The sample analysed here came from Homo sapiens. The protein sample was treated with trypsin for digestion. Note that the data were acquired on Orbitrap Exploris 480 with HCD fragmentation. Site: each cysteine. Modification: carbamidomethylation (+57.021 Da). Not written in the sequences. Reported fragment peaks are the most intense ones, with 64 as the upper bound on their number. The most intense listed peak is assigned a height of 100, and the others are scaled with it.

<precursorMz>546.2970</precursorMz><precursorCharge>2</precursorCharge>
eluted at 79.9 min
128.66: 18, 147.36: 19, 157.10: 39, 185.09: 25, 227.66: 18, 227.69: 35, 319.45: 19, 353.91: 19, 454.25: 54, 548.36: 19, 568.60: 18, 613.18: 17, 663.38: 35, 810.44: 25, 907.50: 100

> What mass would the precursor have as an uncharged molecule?
The neutral mass is 1090.579 Da, from (m/z − 1.00728) × 2.

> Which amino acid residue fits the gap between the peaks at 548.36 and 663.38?
The residue matching the gap of 115.02 is aspartate (D), residue mass 115.03.

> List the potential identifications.
PSPFDLFIR (near certain)

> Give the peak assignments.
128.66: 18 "unassigned", 147.36: 19 "unassigned", 157.10: 39 "a2", 185.09: 25 "b2", 227.66: 18 "unassigned", 227.69: 35 "unassigned", 319.45: 19 "unassigned", 353.91: 19 "unassigned", 454.25: 54 "y7²⁺", 548.36: 19 "y4", 568.60: 18 "unassigned", 613.18: 17 "unassigned", 663.38: 35 "y5", 810.44: 25 "y6", 907.50: 100 "y7"

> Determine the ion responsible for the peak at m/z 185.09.
m/z 185.09 corresponds to b2, i.e. the first 2 residues (PS), charge 1+.

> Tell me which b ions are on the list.
b2.

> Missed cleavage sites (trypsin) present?
None.